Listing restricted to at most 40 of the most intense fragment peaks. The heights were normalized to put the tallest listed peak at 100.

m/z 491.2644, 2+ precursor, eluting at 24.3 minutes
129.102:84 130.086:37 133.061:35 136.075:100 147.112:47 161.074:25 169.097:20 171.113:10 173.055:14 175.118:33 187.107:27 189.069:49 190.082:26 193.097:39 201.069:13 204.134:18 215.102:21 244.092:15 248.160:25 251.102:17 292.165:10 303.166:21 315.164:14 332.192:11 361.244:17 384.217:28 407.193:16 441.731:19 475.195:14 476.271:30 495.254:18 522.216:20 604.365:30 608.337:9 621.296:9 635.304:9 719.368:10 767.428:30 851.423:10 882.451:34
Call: VDYKDITK
Match confidence: 99%
Precursor error: -3.7 ppm | Bonds covered: 7 of 7 | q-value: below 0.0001 | Precursor neutral mass: 980.514 Da | Residues whose order the peaks leave open: none
Fragment ions:
136.075,imm. Y
129.102,y1-H2O
147.112,y1
130.086,y1-NH3
882.451,y7
476.271,y4
604.365,y5
767.428,y6
384.217,y6^2
187.107,a2
248.160,y2
215.102,b2
522.216,internal DYKD
441.731,y7^2
361.244,y3
407.193,internal DYK
292.165,internal YK

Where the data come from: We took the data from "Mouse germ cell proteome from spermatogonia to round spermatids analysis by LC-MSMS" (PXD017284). The sample material stems from Mus musculus. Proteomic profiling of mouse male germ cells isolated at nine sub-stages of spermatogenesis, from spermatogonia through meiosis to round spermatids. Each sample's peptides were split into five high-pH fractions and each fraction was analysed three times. The protein sample was treated with trypsin for digestion. Data were collected with HCD fragmentation on Q Exactive HF.